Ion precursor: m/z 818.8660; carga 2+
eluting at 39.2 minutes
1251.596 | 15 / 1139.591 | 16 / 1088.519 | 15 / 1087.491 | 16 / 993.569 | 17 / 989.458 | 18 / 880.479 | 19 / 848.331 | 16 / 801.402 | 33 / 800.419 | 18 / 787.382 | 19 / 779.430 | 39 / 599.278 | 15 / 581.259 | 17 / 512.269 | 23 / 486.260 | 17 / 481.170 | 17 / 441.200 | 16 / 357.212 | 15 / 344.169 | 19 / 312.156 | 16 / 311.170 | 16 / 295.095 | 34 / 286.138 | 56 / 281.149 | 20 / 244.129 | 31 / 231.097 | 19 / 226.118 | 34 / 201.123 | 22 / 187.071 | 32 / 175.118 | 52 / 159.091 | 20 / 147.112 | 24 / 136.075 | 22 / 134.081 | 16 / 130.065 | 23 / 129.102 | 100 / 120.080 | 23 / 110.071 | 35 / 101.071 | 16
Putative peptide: IDKEGVFHTEWM[+15.9949]E
Est. probability: 90%
Formula: C73H105N17O24S
Monoisotopic mass: 1635.7239 Da
Precursor mass error: -3.9 ppm
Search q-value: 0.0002
Neutral mass: 1635.717 Da
Order not shown by the fragments: I1-K3, G5-F7, H8-E10, M12-E13
Fragment assignments:
110.07 imm. H
120.08 imm. F
159.09 imm. W
201.12 a2
231.10 y2-CH4SO
286.14 int. EGV
295.10 y2
357.21 b3
481.17 y3
486.26 b4
848.33 y6

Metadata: Cleaved with trypsin. Measurements were performed with Q Exactive HF as the instrument.